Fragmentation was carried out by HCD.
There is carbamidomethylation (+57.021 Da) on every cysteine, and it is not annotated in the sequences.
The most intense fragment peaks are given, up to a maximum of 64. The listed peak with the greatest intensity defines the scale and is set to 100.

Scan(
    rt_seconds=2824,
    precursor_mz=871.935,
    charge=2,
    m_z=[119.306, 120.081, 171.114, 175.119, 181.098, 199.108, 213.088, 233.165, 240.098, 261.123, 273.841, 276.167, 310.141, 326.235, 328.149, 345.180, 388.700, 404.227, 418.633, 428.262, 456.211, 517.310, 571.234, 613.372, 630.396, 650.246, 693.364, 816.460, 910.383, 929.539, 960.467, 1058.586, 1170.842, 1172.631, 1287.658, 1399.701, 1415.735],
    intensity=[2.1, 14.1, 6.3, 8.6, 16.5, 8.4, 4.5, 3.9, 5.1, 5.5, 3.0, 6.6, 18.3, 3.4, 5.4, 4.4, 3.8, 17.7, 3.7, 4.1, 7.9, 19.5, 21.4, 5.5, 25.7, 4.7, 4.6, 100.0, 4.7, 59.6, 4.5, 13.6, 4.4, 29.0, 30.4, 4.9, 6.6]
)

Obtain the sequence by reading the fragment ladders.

Neutral mass 1741.855 Da (precursor m/z 871.935, 2+).

y series, C-terminal residue first, counted from water plus a proton (19.018):
y1 175.119: +156.101 = R
y2 276.167: +101.048 = T
y3 404.227: +128.060 = Q
y4 517.310: +113.083 = L/I
y5 630.396: +113.086 = L/I
y 816.460: +186.064 = tentatively W, or A + D, or E + G, order unknown
y 929.539: +113.079 = L/I
y 1058.586: +129.047 = E
y 1172.631: +114.045 = N
y 1287.658: +115.027 = D
From the last y ion to the whole peptide (MH+): 455.20 = a gap, left open

The b ions, taken from the N-terminus, build up from a proton (1.007):
b2 199.108: +198.101 = tentatively P + T, order unknown
b3 328.149: +129.041 = E
b4 456.211: +128.062 = Q
b5 571.234: +115.023 = D

That gives {198.101}EQDNEL{186.064}LLQTR; these steps do not settle the rest. Read L as L or I.

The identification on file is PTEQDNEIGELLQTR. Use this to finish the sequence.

198.101 Da is PT, whose residues add up to 198.100.
186.064 Da is GE, whose residues add up to 186.064.
Total: 1741.848 Da calculated, 1741.855 Da from the precursor.

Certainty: 0.99
Interpreted peaks:
| m/z | ion |
|---|---|
| 175.119 | y1 |
| 276.167 | y2 |
| 404.227 | y3 |
| 517.310 | y4 |
| 630.396 | y5 |
| 816.460 | y7 |
| 929.539 | y8 |
| 1058.586 | y9 |
| 1172.631 | y10 |
| 1287.658 | y11 |
| 199.108 | b2 |
| 328.149 | b3 |
| 456.211 | b4 |
| 571.234 | b5 |
| 613.372 | y5-NH3 |
| 181.098 | b2-H2O |
| 310.141 | b3-H2O |
| 910.383 | b8-NH3 |
| 171.114 | a2 |